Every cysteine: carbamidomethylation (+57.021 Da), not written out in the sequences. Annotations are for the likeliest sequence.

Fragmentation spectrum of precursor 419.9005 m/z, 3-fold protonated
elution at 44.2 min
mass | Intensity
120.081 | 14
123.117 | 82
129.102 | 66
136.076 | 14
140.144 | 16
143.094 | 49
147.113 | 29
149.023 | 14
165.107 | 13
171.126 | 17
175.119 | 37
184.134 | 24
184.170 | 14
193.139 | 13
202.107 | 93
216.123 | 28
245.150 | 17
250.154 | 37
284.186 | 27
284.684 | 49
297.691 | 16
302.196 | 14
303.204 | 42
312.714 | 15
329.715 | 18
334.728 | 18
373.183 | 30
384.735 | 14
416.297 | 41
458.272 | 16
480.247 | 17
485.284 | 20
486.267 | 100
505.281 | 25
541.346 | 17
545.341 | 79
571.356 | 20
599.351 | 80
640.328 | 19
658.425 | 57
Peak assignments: 147.113 -> y1, 505.281 -> y5, 480.247 -> y9²⁺, 640.328 -> b6, 129.102 -> y1-H2O
Suggested sequence: LGKPDEIAGMVK [90%]
Mods: none; Elemental formula: C55H96N14O17S; Calculated monoisotopic mass: 1256.6799 Da; Precursor error: -0.1 ppm; Matched intensity: 12%; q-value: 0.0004; Protein match: 3-oxoacyl-[acyl-carrier-protein] reductase (Esi_0002_0211, D7FQ82); Order not fixed by the main ion series: L1-K3, P4-E6, A8-V11
Probable second peptide in the scan: RDTLLLELKR [z=3] - 175.119 -> y1, 373.183 -> b3, 416.297 -> y3, 486.267 -> b4, 545.341 -> y4, 599.351 -> b5, 658.425 -> y5

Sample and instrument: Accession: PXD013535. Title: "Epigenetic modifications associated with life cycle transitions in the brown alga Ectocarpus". Sample origin: Ectocarpus siliculosus. Conditions of this sample: strain: Ec32; material: histones from isolated nuclei; extract: acid-extracted histones, SDS-PAGE gel band, protease digest. Protein cleavage by trypsin. The fragmentation method was HCD, and the measurements were made on Q Exactive HF-X.